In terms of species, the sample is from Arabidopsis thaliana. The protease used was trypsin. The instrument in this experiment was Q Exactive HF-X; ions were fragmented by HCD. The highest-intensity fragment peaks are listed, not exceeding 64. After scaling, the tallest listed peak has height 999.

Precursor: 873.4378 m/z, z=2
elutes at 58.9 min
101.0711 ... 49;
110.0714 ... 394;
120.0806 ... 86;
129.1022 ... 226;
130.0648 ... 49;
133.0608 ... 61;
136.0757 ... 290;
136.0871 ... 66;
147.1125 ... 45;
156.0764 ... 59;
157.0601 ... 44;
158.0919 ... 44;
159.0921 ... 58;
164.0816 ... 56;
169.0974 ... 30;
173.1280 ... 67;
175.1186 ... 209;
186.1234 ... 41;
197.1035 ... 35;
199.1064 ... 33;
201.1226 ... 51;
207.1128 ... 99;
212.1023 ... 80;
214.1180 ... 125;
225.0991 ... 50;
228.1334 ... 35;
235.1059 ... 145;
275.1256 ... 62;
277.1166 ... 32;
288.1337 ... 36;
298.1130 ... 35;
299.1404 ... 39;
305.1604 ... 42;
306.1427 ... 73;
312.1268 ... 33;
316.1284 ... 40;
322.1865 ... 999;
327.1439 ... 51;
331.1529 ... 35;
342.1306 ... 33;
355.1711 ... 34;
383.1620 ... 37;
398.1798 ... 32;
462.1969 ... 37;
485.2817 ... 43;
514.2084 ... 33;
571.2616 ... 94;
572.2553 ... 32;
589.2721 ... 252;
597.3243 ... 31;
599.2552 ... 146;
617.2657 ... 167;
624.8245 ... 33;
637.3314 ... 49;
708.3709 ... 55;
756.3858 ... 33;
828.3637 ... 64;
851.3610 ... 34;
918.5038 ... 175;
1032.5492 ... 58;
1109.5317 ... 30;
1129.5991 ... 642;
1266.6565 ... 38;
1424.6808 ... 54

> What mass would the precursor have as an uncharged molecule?
A neutral mass of 1744.861 Da follows from (m/z − 1.00728) × 2.

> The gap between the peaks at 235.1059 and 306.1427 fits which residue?
A residue mass of 71.0371, that of alanine (A), matches the observed gap of 71.0368.

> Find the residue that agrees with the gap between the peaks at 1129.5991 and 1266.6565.
The spacing of 137.0574 matches histidine (H), whose residue mass is 137.0589.

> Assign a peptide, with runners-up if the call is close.
AYASSHPNPIASIDFR
Chance of being right: 99%
Close rivals: none

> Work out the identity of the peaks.
ion	m/z
H immonium	110.0714
F immonium	120.0806
Y immonium	136.0757
y1-NH3	158.0919
int(SI-CO)	173.1280
y1	175.1186
int(SH-CO)	197.1035
int(SI)	201.1226
a2	207.1128
int(PN)	212.1023
int(SH)	225.0991
b2	235.1059
b3-H2O	288.1337
y2-NH3	305.1604
b3	306.1427
y2	322.1865
b5-H2O	462.1969
a6	589.2721
int(PIASID)	597.3243
b6-H2O	599.2552
b6	617.2657
y11-H2O^2+	624.8245
y5	637.3314
y6	708.3709
y14^2+	756.3858
b8	828.3637
y8	918.5038
y9	1032.5492
b11	1109.5317
y10	1129.5991
y11	1266.6565
b14	1424.6808

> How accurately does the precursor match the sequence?
Calculated m/z: 873.4339; error: +4.4 ppm.

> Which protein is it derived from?
Subtilisin-like protease SBT1.6 (SBT1.6, O49607), residues 455 to 470.